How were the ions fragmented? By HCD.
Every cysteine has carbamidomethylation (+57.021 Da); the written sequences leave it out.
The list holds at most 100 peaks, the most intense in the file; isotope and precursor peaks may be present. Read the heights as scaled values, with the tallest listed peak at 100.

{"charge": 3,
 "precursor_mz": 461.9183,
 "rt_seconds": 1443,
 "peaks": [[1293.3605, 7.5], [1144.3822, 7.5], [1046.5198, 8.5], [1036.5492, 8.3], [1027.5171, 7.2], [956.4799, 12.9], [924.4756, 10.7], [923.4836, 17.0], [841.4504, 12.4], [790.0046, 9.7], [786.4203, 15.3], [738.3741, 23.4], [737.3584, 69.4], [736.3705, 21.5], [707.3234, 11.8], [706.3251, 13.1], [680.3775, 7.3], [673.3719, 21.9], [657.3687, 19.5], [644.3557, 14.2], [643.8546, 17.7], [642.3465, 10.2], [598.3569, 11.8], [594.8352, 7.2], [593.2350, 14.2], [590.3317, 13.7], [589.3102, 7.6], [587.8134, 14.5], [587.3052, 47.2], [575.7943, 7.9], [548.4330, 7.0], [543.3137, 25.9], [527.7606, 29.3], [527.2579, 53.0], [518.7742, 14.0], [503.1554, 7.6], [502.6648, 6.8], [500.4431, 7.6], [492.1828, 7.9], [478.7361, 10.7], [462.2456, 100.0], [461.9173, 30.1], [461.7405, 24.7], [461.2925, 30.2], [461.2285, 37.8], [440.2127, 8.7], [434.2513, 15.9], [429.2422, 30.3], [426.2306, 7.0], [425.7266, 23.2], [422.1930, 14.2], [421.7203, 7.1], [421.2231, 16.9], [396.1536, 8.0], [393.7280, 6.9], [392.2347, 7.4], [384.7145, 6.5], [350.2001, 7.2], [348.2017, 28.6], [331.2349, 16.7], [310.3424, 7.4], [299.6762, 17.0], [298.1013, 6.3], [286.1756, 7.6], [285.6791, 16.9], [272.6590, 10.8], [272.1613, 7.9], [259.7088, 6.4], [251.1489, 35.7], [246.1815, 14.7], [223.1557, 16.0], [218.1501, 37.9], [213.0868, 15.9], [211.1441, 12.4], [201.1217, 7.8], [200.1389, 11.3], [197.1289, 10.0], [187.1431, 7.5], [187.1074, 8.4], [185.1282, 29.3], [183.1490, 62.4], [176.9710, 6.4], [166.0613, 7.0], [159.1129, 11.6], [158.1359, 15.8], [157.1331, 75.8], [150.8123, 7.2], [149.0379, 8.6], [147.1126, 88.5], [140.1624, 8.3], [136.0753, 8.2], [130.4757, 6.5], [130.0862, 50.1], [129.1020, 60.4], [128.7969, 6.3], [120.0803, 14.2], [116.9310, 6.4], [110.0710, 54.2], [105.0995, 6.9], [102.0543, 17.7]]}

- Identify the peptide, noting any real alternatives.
  PLHLHENPDLAK, very high, 99%

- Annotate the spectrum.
  147.1126  y1
218.1501  y2
331.2349  y3
543.3137  y5
272.1613  y5^2+
657.3687  y6
1036.5492  y9
518.7742  y9^2+
587.3052  y10^2+
643.8546  y11^2+
211.1441  b2
348.2017  b3
598.3569  b5
299.6762  b5^2+
421.2231  b7^2+
527.2579  b9^2+
129.1020  y1-18
130.0862  y1-17
200.1389  y2-18
201.1217  y2-17
429.2422  y4-17
183.1490  a2
461.9173  precursor^3+
440.2127  internal-NPDL
102.0543  imm E
110.0710  imm H
527.7606  b9^2+ 13C
644.3557  y11^2+ 13C

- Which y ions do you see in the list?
  y1, y2, y3, y5, y6, y9, y10 and y11.

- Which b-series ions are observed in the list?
  b2, b3, b5, b7 and b9.